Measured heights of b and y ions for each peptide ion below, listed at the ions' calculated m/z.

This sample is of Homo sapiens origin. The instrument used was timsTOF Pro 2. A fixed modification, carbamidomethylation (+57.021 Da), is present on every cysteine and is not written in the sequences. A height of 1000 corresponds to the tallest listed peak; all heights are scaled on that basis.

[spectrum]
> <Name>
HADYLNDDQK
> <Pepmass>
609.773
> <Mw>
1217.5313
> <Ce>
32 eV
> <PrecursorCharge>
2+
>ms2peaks
209.103 , 699 <b2>
275.171 , 500 <y2>
324.130 , 487 <b3>
390.198 , 506 <y3>
487.194 , 333 <b4>
505.225 , 70 <y4>
600.278 , 410 <b5>
619.268 , 244 <y5>
714.321 , 276 <b6>
732.352 , 269 <y6>
829.348 , 692 <b7>
895.416 , 410 <y7>
944.374 , 1000 <b8>
1010.443 , 372 <y8>
1072.433 , 410 <b9>
1081.480 , 801 <y9>

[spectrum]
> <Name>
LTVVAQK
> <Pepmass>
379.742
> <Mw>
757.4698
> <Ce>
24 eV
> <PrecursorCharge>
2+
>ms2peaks
215.139 , 153 <b2>
275.171 , 186 <y2>
346.208 , 297 <y3>
445.277 , 427 <y4>
544.345 , 460 <y5>
645.393 , 1000 <y6>

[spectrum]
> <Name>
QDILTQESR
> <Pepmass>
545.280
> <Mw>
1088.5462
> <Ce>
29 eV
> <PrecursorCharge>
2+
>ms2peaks
244.093 , 58 <b2>
262.151 , 10 <y2>
357.177 , 401 <b3>
470.261 , 60 <b4>
519.252 , 419 <y4>
571.309 , 29 <b5>
620.300 , 1000 <y5>
699.367 , 15 <b6>
733.384 , 558 <y6>
828.410 , 8 <b7>
846.468 , 31 <y7>
915.442 , 19 <b8>
961.495 , 10 <y8>

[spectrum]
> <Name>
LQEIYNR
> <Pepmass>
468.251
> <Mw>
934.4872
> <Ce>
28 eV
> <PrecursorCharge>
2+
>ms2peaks
242.150 , 76 <b2>
289.162 , 84 <y2>
371.193 , 91 <b3>
452.225 , 120 <y3>
565.309 , 345 <y4>
694.352 , 1000 <y5>
761.383 , 110 <b6>
822.410 , 395 <y6>